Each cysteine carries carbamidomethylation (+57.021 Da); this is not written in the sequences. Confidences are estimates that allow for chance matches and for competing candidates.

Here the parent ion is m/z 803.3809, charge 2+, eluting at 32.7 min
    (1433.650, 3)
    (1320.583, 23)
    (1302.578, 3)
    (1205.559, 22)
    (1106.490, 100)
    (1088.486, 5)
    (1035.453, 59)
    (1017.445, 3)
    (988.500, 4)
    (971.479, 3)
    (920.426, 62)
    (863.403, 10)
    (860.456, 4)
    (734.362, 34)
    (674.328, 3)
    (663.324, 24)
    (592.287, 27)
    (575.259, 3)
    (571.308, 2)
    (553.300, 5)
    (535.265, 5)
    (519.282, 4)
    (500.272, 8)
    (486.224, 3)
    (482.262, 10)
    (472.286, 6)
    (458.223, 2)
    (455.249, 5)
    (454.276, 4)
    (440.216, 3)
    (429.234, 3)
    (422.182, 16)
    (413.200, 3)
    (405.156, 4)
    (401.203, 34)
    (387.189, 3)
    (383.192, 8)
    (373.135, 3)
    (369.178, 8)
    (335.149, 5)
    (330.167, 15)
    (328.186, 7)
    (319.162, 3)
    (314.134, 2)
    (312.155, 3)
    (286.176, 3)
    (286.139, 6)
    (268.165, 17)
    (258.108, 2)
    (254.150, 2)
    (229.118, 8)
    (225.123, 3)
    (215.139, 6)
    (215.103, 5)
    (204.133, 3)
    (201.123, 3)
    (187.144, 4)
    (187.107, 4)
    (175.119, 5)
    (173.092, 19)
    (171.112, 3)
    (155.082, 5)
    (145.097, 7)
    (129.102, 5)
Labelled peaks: y1+ = 175.119, y2+ = 335.149, y3+ = 422.182, y4+ = 535.265, y5+ = 592.287, y6+ = 663.324, y7+ = 734.362, y8+ = 863.403, y9+ = 920.426, y10+ = 1035.453, y11+ = 1106.490, y12+ = 1205.559, y13+ = 1320.583, b2+ = 173.092, b3+ = 286.176, b4+ = 401.203, b5+ = 500.272, b6+ = 571.308, y3-NH3+ = 405.156, y5-NH3+ = 575.259, y10-H2O+ = 1017.445, y11-H2O+ = 1088.486, y13-H2O+ = 1302.578, b2-H2O+ = 155.082, b3-H2O+ = 268.165, b4-H2O+ = 383.192, b5-H2O+ = 482.262, b6-H2O+ = 553.300, a2+ = 145.097, internal-VA = 171.112, internal-DV-CO = 187.107, internal-TL-CO = 187.144, internal-LS = 201.123, internal-DV = 215.103, internal-TL = 215.139, internal-LD = 229.118, internal-GEA = 258.108, internal-DVA = 286.139, internal-TLD-H2O = 312.155, internal-LDV = 328.186, internal-TLD = 330.167, internal-ADGE = 373.135, internal-TLDV = 429.234
Interpretation: ATLDVADGEAAGLSCR
Reliability: secure
PTMs: only the fixed ones | Calculated monoisotopic mass: 1604.7464 Da | Error: +0.5 ppm | Matched intensity: 89% | Precursor neutral mass: 1604.747 Da | Order taken from the database: A1-T2

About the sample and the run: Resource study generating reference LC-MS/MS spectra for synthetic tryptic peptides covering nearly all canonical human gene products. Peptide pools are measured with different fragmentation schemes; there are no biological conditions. Conditions of this sample: run type: standard. Fragment ions were generated by HCD. The sample consists of synthetic peptides.